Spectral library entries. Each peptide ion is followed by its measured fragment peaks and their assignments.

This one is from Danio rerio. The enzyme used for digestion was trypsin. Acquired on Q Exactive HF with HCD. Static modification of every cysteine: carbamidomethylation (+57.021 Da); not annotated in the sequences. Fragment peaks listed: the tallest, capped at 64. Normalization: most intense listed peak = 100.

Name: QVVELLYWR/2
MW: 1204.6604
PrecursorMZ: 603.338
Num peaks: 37
142.855 7
175.119 21 y1+
182.130 43
183.113 36
199.179 9
200.139 56 a2+
210.124 26 b2-H2O+
211.108 12 b2-NH3+
216.326 98
216.351 8
225.201 8
228.136 19 b2+
229.117 23 int VE
240.132 7
246.765 7
282.181 13
300.949 8
303.969 14
304.010 12
309.194 11 b3-H2O+
310.176 18 b3-NH3+
361.200 15 y2+
403.203 14
438.233 11 b4-H2O+
439.217 13 b4-NH3+
524.261 55 y3+
552.303 13 b5-NH3+
573.033 8
594.331 68 precursor-H2O++
619.304 9
637.347 63 y4+
732.387 18
750.427 65 y5+
861.466 11 y6-H2O+
879.467 59 y6+
978.541 100 y7+
1077.586 8
Confidence: 0.99

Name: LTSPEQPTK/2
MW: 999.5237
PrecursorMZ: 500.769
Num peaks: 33
142.123 26
147.113 20 y1+
157.818 11
167.761 14
169.133 19
175.119 14
187.144 49 a2+
193.098 17
195.113 25
196.113 11
197.128 43 b2-H2O+
215.139 30 b2+
284.161 21 b3-H2O+
296.125 12
303.978 89
304.021 26
345.213 44 y3+
350.189 37 y6++
384.696 24 y7-H2O++
393.705 19 y7++
415.229 44
456.250 15 y4-NH3+
602.312 25 y5+
628.282 20
690.777 22
691.299 16
699.368 77 y6+
700.313 15
700.811 19
786.403 100 y7+
804.391 15
805.410 34
887.450 26 y8+
Confidence: 0.99

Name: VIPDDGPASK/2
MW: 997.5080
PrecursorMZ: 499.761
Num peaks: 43
143.118 13
147.113 9 y1+
159.092 13
166.820 3
169.133 4
171.112 4
185.091 4
185.165 17 a2+
187.144 100
213.159 6 b2+
215.139 11
217.053 17
217.080 10
225.122 3
277.087 3
278.153 8
303.982 7
393.685 24 y8++
406.174 5
414.684 4
425.201 4
443.144 3
459.252 6 y5+
466.264 3
485.381 3
489.131 3
490.236 6
505.223 4
507.140 4
554.227 5
574.284 5 y6+
605.265 4
642.281 8
669.261 8
685.359 9
689.307 6 y7+
693.268 3
720.286 40
768.354 3 y8-H2O+
784.285 55
786.367 17 y8+
828.366 8
897.366 6
Confidence: 0.99

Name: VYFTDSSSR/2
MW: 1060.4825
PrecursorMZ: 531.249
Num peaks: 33
147.112 11
175.119 13 y1+
183.112 6
187.072 11
193.223 5
201.123 75
213.033 35
229.118 16
232.112 14
235.144 75 a2+
260.105 8
263.139 29 b2+
283.142 6
304.003 20
316.113 7
391.177 6 y7-H2O++
436.215 25 y4+
496.422 6
518.269 10
519.274 10
551.242 19 y5+
558.324 15
604.305 9
622.322 66
631.350 6
632.351 8
633.353 16
652.287 40 y6+
690.741 10
781.330 6
782.344 8
799.356 100 y7+
962.420 18 y8+
Confidence: 0.99